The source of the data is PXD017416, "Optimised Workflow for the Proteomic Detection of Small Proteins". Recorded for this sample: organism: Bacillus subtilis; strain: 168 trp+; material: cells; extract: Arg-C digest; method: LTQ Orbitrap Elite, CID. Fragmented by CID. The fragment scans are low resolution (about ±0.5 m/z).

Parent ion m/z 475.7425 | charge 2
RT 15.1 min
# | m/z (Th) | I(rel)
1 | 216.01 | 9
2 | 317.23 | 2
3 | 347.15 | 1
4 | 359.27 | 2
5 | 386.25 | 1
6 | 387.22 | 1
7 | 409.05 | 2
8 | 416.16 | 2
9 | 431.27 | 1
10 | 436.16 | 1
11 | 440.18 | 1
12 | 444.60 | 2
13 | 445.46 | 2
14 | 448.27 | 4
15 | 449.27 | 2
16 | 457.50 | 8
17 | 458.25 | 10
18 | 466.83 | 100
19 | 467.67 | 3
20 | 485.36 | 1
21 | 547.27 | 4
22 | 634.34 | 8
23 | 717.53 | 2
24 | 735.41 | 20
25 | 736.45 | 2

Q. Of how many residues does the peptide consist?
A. 9 residues long.

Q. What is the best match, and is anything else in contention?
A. {"TNTSVTAEK": "very strong"}

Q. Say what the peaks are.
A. b2 = 216.01; b3 = 317.23; y3 = 347.15; y7-H2O++ = 359.27; y4 = 448.27; parent-H2O++ = 466.83; y5 = 547.27; y6 = 634.34; y7 = 735.41; y7 M+1 = 736.45